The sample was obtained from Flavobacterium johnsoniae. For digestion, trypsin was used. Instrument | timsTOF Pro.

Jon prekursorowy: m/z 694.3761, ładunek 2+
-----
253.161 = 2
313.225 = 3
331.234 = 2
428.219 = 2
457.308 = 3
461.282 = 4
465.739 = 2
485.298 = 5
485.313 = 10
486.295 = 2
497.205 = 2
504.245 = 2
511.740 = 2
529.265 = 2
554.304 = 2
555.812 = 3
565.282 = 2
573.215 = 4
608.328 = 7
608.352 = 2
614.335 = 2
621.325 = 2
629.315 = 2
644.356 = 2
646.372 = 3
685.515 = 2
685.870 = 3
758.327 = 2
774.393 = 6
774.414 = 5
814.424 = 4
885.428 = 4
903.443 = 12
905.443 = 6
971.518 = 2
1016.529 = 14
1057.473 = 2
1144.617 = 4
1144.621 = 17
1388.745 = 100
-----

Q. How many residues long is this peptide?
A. Residues: 13.

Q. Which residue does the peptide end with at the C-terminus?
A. K, that is, lysine.

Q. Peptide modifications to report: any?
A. No modifications to list.

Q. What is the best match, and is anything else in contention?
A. {"TAAKIEEANEALK": "99%"}

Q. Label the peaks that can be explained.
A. 331.234 -> y(3) | 774.393 -> y(7) | 903.443 -> y(8) | 1016.529 -> y(9) | 1144.621 -> y(10) | 608.328 -> y(11)²⁺ | 485.313 -> b(5) | 814.424 -> b(8) | 529.265 -> b(10)²⁺ | 621.325 -> b(12)²⁺ | 313.225 -> y(3)-H2O | 885.428 -> y(8)-H2O | 685.870 -> precursor-NH3²⁺

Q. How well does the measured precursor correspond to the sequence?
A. The computed m/z is 694.3750; the error is therefore +1.6 ppm.

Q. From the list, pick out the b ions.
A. b5, b8, b10 and b12.